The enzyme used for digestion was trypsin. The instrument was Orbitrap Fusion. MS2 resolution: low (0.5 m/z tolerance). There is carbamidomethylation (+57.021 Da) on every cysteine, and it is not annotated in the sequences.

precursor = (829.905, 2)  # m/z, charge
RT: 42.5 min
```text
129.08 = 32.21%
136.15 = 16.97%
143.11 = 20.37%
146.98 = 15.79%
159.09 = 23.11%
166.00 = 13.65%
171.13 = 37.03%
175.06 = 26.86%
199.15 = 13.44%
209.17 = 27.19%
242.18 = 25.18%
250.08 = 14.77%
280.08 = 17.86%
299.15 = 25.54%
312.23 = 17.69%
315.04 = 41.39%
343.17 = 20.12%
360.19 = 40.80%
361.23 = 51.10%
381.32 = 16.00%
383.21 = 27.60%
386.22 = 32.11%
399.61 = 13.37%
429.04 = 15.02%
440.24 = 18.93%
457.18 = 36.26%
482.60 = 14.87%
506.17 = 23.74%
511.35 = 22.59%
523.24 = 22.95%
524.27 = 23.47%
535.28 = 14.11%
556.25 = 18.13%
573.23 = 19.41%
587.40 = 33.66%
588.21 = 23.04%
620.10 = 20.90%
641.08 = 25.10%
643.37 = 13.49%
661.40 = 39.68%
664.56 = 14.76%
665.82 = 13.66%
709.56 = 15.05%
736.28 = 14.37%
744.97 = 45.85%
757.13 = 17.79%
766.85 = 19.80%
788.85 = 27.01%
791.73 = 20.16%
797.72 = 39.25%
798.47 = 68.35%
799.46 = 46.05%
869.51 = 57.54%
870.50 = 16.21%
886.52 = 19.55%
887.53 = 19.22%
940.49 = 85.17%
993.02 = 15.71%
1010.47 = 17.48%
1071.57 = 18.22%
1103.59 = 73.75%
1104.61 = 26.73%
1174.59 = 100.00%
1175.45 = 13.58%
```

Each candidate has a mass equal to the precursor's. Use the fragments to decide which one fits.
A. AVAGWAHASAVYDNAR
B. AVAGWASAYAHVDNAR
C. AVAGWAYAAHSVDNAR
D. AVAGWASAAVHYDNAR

C, namely AVAGWAYAAHSVDNAR. b and y ion matches: 12 for A, 12 for B, 15 for C and 13 for D.

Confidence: firm, 99%
Peaks accounted for: y(1) at 175.06; y(3) at 360.19; y(6) at 661.40; y(7) at 798.47; y(8) at 869.51; y(9) at 940.49; y(10) at 1103.59; y(11) at 1174.59; y(13) 2+ at 709.56; y(14) 2+ at 744.97; b(2) at 171.13; b(3) at 242.18; b(4) at 299.15; b(6) at 556.25; y(3)-NH3 at 343.17; y(6)-H2O at 643.37; a(2) at 143.11; immonium Y at 136.15; immonium W at 159.09; y(8) isotope at 870.50; y(10) isotope at 1104.61; y(11) isotope at 1175.45